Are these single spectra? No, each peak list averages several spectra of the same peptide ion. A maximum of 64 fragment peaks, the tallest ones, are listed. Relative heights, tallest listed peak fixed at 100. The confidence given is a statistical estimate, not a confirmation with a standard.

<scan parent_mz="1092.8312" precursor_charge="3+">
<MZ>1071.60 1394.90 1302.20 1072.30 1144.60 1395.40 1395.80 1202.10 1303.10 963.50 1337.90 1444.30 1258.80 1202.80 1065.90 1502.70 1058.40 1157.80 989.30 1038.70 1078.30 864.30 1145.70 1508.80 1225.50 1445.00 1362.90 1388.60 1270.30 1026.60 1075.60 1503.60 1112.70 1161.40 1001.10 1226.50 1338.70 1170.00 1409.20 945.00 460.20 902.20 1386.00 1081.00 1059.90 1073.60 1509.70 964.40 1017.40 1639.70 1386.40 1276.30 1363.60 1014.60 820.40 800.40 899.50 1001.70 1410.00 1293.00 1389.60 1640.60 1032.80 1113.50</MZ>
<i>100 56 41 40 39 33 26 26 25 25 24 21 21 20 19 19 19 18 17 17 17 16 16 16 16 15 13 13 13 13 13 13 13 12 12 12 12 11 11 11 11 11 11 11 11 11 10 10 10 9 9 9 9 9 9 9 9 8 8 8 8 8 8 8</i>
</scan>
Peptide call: YPEVNASIDGDDVVYHNYFDVSM[Oxidation]AVSTPR
P(correct): 99%
Competing matches: nothing close
Modified residues: oxidation on M23; Chemical formula: C144H210N36O50S; Monoisotopic mass: 3275.4717 Da; Residues whose order the peaks leave open: G10-D11, S22-V25, S26-R29
Identified fragments: 460.20 (y4) | 820.40 (y14++) | 864.30 (y8) | 902.20 (y15++) | 945.00 (b17++) | 963.50 (y9) | 964.40 (y9 isotope) | 989.30 (b9) | 1001.10 (y17++) | 1017.40 (b18-H2O++) | 1026.60 (b18++) | 1038.70 (y28+++) | 1058.40 (y18++) | 1078.30 (y10) | 1144.60 (y20++) | 1157.80 (b20++) | 1161.40 (b11) | 1202.10 (y21++) | 1225.50 (y11) | 1226.50 (y11 isotope) | 1258.80 (y22++) | 1276.30 (b12) | 1302.20 (y23++) | 1337.90 (y24++) | 1388.60 (y12) | 1389.60 (y12 isotope) | 1394.90 (y25++) | 1409.20 (b25++) | 1444.30 (y26++) | 1502.70 (y13) | 1503.60 (y13 isotope) | 1508.80 (y27++) | 1639.70 (y14) | 1640.60 (y14 isotope)

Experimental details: The sample originates from Escherichia coli. Peptide fragmentation: CID. Fragment m/z values are accurate only to about 0.5.